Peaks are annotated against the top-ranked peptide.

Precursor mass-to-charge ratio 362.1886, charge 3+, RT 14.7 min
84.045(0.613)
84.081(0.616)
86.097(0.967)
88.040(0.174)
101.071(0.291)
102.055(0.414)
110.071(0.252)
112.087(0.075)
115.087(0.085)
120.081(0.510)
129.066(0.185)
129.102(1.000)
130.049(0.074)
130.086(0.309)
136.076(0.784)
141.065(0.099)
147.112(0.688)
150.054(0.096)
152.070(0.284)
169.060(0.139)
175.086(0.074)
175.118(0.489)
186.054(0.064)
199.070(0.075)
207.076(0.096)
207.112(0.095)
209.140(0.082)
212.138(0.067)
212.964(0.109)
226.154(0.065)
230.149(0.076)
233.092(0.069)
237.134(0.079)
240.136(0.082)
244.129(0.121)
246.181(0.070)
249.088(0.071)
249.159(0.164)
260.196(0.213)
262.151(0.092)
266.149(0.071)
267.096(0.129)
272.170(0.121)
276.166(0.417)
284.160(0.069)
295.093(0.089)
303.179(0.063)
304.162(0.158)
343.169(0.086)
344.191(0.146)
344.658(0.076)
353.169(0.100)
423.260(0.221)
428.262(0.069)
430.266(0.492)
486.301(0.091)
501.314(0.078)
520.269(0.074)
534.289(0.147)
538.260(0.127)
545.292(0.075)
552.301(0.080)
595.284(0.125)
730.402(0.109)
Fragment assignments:
84.045	immonium E-H2O
84.081	immonium K-NH3
86.097	immonium L/I
102.055	immonium E
129.102	y1-H2O
130.086	y1-NH3
136.076	immonium Y
147.112	y1
212.138	b2-H2O
230.149	b2
260.196	y2
423.260	y3
534.289	y4-H2O
552.301	y4
Matches:
1) TKESSEYLK	firm
PTMs: none
Molecular formula: C47H77N11O18
Share of listed intensity explained: 47%
Bonds covered: 5 of 8
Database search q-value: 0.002
Source protein: Clustered mitochondria protein homolog (CLUH, A0A3Q1LJJ5)
Position in protein: 1381-1389

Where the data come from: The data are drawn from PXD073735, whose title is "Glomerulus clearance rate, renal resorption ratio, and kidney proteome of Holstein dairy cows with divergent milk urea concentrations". Origin (species): Bos taurus. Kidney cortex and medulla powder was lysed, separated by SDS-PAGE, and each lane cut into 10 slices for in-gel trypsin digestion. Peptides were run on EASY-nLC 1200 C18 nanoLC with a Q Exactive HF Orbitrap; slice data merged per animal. The sample: strain: German Holstein; material: kidney cortex and medulla; medium: total mixed ration, 15% crude protein. The protease here was trypsin. Data acquired on Q Exactive HF.